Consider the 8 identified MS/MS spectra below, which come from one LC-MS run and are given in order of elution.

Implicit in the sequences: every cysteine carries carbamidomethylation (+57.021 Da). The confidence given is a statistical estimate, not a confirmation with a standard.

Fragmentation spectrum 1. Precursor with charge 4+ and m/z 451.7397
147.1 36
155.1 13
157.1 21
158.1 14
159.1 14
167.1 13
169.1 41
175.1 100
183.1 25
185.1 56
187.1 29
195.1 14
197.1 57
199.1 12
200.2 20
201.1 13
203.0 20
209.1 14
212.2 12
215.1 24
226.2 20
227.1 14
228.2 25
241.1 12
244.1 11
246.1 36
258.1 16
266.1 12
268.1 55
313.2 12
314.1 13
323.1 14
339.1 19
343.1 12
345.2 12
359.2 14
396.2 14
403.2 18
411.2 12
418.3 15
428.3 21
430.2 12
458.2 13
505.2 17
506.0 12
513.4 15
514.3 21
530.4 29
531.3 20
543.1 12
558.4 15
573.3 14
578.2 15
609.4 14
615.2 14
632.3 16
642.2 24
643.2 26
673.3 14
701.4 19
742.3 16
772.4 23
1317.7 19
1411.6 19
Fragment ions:
y1 147.1
a2 175.1
b2 203.0
y2-H2O 228.2
y2 246.1
y3 359.2
y4 430.2
y5 558.4
y10++ 573.3
b7-NH3 642.2
y6 673.3
y7 772.4
Potential peptides: {"DSAQEAGHHVVDKAIVK": "99%"}
Modified residues: none
Theoretical neutral mass: 1802.9275 Da
Intensity explained: 25%
Backbone bonds with an ion: 9 of 16
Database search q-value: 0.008
Protein match: Molybdenum cofactor biosynthesis protein B (moaB, P0AF00)

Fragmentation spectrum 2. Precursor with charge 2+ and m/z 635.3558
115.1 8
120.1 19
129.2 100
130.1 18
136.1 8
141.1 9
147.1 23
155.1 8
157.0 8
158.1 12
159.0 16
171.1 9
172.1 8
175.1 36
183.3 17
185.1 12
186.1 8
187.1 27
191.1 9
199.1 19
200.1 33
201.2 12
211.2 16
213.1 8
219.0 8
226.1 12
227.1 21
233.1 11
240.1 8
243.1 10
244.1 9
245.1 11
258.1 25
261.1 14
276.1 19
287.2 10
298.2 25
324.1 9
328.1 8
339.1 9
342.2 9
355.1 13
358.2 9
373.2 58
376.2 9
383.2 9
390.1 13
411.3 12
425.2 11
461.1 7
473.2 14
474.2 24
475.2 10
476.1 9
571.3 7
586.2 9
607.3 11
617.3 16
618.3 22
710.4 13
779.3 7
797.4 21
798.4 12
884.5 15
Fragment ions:
y1-H2O 129.2
y1 147.1
a2 159.0
b2 187.1
b3-H2O 240.1
b3 or y2-H2O 258.1
y2 276.1
y3-H2O 355.1
a4 358.2
y3 373.2
b5 473.2
y4 474.2
y4 13C 475.2
y7 797.4
y7 13C 798.4
y8 884.5
Potential peptides: {"GEAKSPLLTPEK": "99%"}
Modified residues: none
Theoretical neutral mass: 1268.6976 Da
Intensity explained: 40%
Backbone bonds with an ion: 7 of 11
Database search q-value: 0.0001
Protein match: Aconitate hydratase B (acnB, P36683)

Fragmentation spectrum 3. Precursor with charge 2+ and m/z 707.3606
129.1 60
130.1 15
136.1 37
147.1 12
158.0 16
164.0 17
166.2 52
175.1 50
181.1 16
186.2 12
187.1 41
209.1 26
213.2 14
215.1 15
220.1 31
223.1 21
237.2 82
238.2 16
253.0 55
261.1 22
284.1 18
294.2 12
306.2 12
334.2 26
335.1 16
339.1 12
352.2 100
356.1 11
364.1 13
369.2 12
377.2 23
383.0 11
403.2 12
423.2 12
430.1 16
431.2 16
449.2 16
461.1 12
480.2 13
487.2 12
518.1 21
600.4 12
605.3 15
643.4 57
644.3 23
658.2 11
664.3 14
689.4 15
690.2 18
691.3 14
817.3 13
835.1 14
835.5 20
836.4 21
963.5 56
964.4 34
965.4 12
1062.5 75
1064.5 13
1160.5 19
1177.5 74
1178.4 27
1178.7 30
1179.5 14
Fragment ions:
y1-NH3 158.0
y1 175.1
a2 209.1
b2 237.2
y2 306.2
b3-H2O 334.2
b3 352.2
y3 377.2
a4 423.2
y5 605.3
y6-NH3 689.4
y7 835.5
y8 963.5
y8 13C 964.4
y9 1062.5
y10-NH3 1160.5
y10 1177.5
y10 13C 1178.4
Potential peptides: {"VHDVKETVEAMR": "99%"}
Modified residues: none
Theoretical neutral mass: 1412.7082 Da
Intensity explained: 42%
Backbone bonds with an ion: 8 of 11
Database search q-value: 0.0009
Protein match: Dihydropteroate synthase (folP, P0AC13)

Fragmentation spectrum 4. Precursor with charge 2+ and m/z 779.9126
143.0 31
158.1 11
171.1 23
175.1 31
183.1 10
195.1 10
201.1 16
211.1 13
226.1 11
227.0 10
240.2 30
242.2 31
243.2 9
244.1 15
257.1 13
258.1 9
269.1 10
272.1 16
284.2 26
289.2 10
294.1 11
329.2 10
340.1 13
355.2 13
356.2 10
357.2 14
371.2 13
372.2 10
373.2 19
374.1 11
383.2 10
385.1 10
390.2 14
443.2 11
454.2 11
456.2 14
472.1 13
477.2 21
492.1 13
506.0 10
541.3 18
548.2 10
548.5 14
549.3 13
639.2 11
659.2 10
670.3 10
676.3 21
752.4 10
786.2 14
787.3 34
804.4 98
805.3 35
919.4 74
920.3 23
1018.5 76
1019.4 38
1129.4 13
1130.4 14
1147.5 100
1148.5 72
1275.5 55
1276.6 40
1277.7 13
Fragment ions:
a2 143.0
y1-NH3 158.1
b2 171.1
y1 175.1
y3-NH3 272.1
b3 284.2
y3 289.2
y4-NH3 373.2
y4 390.2
y5 477.2
b5 541.3
y6 548.2
y7-NH3 659.2
y7 676.3
y8-NH3 787.3
y8 804.4
y8 13C 805.3
y9 919.4
y9 13C 920.3
y10 1018.5
y10 13C 1019.4
y11 1147.5
y11 13C 1148.5
y12 1275.5
y12 13C 1276.6
Potential peptides: {"GLIKEVDQQASTGGR": "99%"}
Modified residues: none
Theoretical neutral mass: 1557.8111 Da
Intensity explained: 65%
Backbone bonds with an ion: 12 of 14
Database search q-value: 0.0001
Protein match: N-acetylglucosamine repressor (nagC, P0AF22)

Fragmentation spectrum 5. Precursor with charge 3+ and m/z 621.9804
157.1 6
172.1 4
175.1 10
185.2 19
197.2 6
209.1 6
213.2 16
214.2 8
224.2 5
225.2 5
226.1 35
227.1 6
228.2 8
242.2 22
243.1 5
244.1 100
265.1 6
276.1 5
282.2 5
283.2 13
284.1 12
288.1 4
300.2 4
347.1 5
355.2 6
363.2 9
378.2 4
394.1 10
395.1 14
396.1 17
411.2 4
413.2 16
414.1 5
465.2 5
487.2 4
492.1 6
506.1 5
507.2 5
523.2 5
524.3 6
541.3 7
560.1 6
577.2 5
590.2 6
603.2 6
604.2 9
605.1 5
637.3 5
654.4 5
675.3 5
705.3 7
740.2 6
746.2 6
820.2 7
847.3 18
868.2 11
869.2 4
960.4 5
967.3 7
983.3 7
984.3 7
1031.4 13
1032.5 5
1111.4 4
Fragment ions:
b2 172.1
y2-H2O 226.1
y2 244.1
b3 300.2
b4-H2O 395.1
b4-NH3 396.1
b4 413.2
b4 13C 414.1
y8++ 492.1
b5 541.3
y5 590.2
b6-NH3 637.3
b6 654.4
y6 705.3
y7 820.2
y14++ 847.3
y8 983.3
y9 1111.4
Potential peptides: {"GNKLQIVKYDDACDPK": "99%"}
Modified residues: only the fixed ones
Theoretical neutral mass: 1862.9196 Da
Intensity explained: 44%
Backbone bonds with an ion: 11 of 15
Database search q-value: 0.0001

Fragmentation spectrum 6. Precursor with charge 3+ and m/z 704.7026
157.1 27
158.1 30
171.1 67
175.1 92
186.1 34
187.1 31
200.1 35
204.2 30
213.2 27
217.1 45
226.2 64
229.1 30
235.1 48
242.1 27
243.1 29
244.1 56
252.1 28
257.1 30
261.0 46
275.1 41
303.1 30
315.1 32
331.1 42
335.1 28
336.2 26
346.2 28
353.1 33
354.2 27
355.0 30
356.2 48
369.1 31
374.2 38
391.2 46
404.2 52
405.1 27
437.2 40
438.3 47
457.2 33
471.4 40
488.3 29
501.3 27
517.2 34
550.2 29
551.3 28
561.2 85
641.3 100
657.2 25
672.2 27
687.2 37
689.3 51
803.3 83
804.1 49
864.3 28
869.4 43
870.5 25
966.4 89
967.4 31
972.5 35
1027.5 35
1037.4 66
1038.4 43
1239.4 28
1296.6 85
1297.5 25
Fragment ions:
y2-H2O 186.1
b2 200.1
y2 204.2
y3-H2O 257.1
y3 275.1
y4 404.2
b9++ 501.3
y5 517.2
y8 869.4
y8 13C 870.5
Potential peptides: {"AKKQDLTSEEITNHIEAGK": "90%"}
Modified residues: none
Theoretical neutral mass: 2111.0859 Da
Intensity explained: 13%
Backbone bonds with an ion: 7 of 18
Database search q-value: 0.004
Protein match: Recombination-associated protein RdgC (rdgC, Q8XEA1)

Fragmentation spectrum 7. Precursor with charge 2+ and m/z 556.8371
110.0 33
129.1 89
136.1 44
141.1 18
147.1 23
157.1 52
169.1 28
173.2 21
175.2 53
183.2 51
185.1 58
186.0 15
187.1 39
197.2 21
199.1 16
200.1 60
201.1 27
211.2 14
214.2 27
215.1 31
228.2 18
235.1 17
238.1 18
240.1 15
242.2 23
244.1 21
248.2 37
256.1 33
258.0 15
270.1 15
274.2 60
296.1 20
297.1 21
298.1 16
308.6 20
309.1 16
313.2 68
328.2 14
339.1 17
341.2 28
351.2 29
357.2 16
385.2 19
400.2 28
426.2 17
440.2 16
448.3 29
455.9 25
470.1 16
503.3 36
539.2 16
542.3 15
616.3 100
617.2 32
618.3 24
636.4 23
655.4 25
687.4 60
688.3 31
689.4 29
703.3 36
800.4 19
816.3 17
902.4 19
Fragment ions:
y1-H2O 129.1
y1 147.1
a2 157.1
b2 185.1
y2 248.2
b3-NH3 296.1
y6++ 308.6
b3 313.2
b4 426.2
y4 448.3
y6 616.3
y6 13C 617.2
y7 687.4
y7 13C 688.3
y8 800.4
Potential peptides: {"LAQLAPASITK": "99%"}
Modified residues: none
Theoretical neutral mass: 1111.6601 Da
Intensity explained: 35%
Backbone bonds with an ion: 7 of 10
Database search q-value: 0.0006
Protein match: DNA-binding transcriptional repressor Mlc (mlc, P50456)

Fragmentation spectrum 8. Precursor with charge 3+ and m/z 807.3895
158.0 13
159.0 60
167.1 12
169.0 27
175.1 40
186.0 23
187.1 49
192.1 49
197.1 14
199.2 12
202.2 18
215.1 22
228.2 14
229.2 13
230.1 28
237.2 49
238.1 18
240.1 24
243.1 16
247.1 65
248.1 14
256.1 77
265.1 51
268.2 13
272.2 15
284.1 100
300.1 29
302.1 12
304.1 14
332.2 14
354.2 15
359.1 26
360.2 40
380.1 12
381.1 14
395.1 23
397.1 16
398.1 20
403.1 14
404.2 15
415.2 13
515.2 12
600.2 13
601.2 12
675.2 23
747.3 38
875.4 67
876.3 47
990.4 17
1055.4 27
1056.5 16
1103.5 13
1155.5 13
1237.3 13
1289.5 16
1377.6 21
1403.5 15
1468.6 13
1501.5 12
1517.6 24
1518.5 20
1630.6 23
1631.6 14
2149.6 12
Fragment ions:
Imm-W 159.0
a2 237.2
b2-H2O 247.1
b2 265.1
b3-H2O 360.2
y4 404.2
y5-H2O 515.2
y7 875.4
y7 13C 876.3
y8 990.4
y9 1103.5
y11 1289.5
y12 1403.5
y13 1517.6
y13 13C 1518.5
y14 1630.6
y14 13C 1631.6
Potential peptides: {"YTLEPWLNNGELDWREGAEK": "90%"}
Modified residues: none
Theoretical neutral mass: 2419.1444 Da
Intensity explained: 34%
Backbone bonds with an ion: 9 of 19
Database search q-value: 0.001
Protein match: Phosphogluconate dehydratase (edd, P0ADF7)

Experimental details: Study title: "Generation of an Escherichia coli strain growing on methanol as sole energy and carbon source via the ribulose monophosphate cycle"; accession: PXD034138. Sample source (organism): Escherichia coli. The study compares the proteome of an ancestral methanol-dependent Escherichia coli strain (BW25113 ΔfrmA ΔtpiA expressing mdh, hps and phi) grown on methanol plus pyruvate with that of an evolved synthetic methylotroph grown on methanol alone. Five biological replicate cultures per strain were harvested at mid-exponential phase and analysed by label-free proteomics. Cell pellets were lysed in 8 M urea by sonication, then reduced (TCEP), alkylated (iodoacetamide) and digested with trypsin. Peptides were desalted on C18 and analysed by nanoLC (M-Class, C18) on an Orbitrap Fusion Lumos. Recorded for this sample: material: cells. Digestion protease: trypsin. The spectra were recorded on Orbitrap Fusion Lumos. MS2 resolution: low (0.5 m/z tolerance).